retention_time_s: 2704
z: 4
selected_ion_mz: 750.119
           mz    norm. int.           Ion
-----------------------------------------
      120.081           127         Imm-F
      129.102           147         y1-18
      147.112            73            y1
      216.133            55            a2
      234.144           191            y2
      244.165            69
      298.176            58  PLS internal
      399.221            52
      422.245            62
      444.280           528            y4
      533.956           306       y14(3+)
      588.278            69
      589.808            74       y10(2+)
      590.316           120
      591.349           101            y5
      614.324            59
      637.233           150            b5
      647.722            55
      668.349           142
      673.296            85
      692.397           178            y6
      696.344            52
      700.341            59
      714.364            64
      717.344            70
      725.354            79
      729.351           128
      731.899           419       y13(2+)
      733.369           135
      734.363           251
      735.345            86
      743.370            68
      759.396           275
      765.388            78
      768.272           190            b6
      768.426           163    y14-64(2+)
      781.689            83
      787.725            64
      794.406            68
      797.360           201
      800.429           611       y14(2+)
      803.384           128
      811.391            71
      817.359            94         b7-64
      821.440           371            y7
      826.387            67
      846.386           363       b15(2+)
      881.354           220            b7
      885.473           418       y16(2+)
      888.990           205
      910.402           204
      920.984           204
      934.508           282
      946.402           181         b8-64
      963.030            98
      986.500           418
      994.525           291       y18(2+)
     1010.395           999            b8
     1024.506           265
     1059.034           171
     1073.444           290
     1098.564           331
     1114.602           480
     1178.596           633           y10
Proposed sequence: KDM[+15.9949]MDMLEFAGLHGVKPM[+15.9949]IETFPLSK (confidence 0.50) or KDMM[+15.9949]DMLEFAGLHGVKPM[+15.9949]IETFPLSK (confidence 0.45)
Protein: Enoyl reductase (ER) domain-containing protein (PPAR00522_LOCUS15430, A0A7S0VAU5)
Protein positions: 374-399
Measured neutral mass: 2996.447 Da

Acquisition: Species sampled: Polytomella sp. SAG 198.80. Sample conditions: strain: SAG 198.80; material: cells; medium: HBP medium with butyrate (1 gC/L); time: exponential growth phase. The protein sample was treated with trypsin for digestion. The mass spectrometer used for acquisition was Q Exactive HF.